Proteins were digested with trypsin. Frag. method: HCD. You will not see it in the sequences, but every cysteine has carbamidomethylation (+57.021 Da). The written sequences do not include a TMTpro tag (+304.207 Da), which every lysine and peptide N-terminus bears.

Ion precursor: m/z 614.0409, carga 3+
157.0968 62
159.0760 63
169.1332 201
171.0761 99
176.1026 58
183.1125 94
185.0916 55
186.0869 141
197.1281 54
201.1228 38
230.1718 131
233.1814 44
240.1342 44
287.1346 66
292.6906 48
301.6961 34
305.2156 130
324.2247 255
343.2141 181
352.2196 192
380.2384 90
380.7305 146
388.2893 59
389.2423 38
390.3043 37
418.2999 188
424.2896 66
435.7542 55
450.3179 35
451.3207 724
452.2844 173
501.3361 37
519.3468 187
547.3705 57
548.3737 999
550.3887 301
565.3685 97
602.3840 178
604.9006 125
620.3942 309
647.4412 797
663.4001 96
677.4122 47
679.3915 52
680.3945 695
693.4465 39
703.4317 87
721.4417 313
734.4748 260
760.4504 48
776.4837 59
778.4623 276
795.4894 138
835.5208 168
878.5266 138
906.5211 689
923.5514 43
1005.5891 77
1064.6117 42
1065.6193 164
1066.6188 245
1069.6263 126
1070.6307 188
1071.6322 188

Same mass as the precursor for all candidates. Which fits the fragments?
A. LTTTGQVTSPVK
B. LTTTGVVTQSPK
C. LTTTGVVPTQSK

Answer A: LTTTGQVTSPVK.

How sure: confident, 99%
Interpreted peaks:
- y1, 451.3207
- y2, 550.3887
- y3, 647.4412
- y3++, 324.2247
- y4, 734.4748
- y5, 835.5208
- b1, 418.2999
- b2, 519.3468
- b3, 620.3942
- b4, 721.4417
- b5, 778.4623
- b6, 906.5211
- b7, 1005.5891
- b2-H2O, 501.3361
- b3-H2O, 602.3840
- b4-H2O, 703.4317
- b5-H2O, 760.4504
- a1, 390.3043
- a4, 693.4465
- a6, 878.5266
- int(SP-CO), 157.0968
- int(TG), 159.0760
- int(PV-CO), 169.1332
- int(VT-H2O), 183.1125
- int(SP), 185.0916
- int(GQ), 186.0869
- int(PV), 197.1281
- int(VT), 201.1228
- int(TGQ), 287.1346
- tag ion, 305.2156